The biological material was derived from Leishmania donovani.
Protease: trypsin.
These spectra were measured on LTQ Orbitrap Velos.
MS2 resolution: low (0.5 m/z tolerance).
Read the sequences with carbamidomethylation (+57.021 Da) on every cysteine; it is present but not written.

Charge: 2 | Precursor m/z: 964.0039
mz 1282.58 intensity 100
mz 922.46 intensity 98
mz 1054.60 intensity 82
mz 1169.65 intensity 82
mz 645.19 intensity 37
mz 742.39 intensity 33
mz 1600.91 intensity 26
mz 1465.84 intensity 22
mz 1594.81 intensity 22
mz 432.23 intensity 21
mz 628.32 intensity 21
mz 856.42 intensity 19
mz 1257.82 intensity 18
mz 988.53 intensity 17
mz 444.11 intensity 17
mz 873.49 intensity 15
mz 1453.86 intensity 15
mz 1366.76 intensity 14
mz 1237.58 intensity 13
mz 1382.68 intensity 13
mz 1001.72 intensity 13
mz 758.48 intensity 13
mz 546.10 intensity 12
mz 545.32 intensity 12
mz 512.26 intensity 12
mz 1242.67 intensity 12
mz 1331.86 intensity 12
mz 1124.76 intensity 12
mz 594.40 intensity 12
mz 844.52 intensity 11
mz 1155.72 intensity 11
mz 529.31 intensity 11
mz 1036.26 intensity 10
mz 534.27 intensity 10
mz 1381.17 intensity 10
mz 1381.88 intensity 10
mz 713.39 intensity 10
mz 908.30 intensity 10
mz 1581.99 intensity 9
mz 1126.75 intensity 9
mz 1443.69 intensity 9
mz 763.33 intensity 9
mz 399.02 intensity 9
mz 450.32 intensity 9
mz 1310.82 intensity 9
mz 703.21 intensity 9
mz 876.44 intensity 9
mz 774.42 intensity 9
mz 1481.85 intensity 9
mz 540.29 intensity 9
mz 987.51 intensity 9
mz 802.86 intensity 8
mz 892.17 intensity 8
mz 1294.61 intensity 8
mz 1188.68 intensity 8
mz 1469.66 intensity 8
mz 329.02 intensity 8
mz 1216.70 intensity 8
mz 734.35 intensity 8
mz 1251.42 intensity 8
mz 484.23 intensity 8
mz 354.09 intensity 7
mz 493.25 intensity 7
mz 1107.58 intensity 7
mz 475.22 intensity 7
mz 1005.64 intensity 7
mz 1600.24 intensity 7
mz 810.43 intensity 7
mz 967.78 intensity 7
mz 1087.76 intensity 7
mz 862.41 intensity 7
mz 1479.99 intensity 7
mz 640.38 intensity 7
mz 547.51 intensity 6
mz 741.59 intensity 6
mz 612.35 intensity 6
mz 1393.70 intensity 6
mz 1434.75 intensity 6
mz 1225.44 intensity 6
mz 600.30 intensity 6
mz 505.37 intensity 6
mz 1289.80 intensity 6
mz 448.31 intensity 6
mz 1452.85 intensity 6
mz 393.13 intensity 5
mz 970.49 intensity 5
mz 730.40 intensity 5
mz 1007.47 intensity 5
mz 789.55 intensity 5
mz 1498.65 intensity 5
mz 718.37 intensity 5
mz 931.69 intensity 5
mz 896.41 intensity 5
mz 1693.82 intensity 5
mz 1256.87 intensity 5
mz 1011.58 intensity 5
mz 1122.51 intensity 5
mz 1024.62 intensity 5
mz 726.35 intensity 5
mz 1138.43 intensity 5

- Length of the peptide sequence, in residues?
  Length: 17 residues.

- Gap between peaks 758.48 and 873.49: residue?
  A gap of 115.01 fits aspartate (D), residue mass 115.03.

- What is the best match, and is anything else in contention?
  1) NNVFAVLDPLYFAQTSK	confident, 99%

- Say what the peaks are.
  475.22 [b4], 529.31 [b5-NH3], 534.27 [y5], 628.32 [b6-NH3], 645.19 [b6], 730.40 [a7], 758.48 [b7], 844.52 [y7], 856.42 [b8-NH3], 873.49 [b8], 970.49 [b9], 1054.60 [y9], 1169.65 [y10], 1282.58 [y11], 1381.88 [y12], 1393.70 [b12], 1434.75 [y13-H2O], 1452.85 [y13], 1693.82 [b15]